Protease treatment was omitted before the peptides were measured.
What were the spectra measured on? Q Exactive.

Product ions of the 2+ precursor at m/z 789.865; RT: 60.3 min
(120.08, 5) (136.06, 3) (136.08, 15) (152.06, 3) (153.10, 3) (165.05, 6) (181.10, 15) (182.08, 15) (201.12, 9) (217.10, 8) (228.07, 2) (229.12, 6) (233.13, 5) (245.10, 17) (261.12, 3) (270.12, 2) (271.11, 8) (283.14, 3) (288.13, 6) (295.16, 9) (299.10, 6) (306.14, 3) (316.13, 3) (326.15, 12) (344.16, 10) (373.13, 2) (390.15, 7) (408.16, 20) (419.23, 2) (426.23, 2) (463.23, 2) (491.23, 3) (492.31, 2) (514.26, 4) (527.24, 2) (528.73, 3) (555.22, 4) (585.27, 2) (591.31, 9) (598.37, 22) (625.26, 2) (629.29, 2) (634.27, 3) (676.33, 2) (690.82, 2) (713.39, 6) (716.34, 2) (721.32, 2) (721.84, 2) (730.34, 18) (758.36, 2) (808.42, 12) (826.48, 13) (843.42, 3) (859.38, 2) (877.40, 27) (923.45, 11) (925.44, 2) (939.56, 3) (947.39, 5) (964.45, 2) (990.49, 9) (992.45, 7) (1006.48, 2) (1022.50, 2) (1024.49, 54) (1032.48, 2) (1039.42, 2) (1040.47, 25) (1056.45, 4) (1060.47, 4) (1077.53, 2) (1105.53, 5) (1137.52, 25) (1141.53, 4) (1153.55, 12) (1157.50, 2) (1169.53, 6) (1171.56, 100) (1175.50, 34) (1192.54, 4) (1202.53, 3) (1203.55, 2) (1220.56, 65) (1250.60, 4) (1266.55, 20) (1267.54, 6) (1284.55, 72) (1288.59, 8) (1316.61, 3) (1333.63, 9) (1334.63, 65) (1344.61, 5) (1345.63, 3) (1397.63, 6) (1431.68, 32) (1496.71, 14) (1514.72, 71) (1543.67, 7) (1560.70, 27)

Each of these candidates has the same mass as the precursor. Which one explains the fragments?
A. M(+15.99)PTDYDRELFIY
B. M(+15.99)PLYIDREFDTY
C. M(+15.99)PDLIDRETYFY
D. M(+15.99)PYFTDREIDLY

D

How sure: high
Peaks accounted for: {"120.08": "imm(F)", "136.08": "imm(Y)", "181.10": "b2-CH4SO", "182.08": "y1", "201.12": "internal-ID-CO", "217.10": "a2", "229.12": "internal-ID", "233.13": "internal-PY-CO", "245.10": "b2", "261.12": "internal-PY", "295.16": "y2", "344.16": "b3-CH4SO", "390.15": "b3-H2O", "408.16": "b3", "491.23": "b4-CH4SO", "514.26": "internal-DREI", "528.73": "b8 2+", "555.22": "b4", "585.27": "b9 2+", "634.27": "b10-NH3 2+", "716.34": "y11 2+", "808.42": "y6", "923.45": "y7", "992.45": "b8-CH4SO", "1006.48": "y8-H2O", "1024.49": "y8", "1039.42": "b8-NH3", "1056.45": "b8", "1105.53": "b9-CH4SO", "1141.53": "a9", "1153.55": "y9-H2O", "1169.53": "b9", "1171.56": "y9", "1220.56": "b10-CH4SO", "1266.55": "b10-H2O", "1267.54": "b10-NH3", "1284.55": "b10", "1316.61": "y10-H2O", "1333.63": "b11-CH4SO", "1334.63": "y10", "1397.63": "b11", "1431.68": "y11"}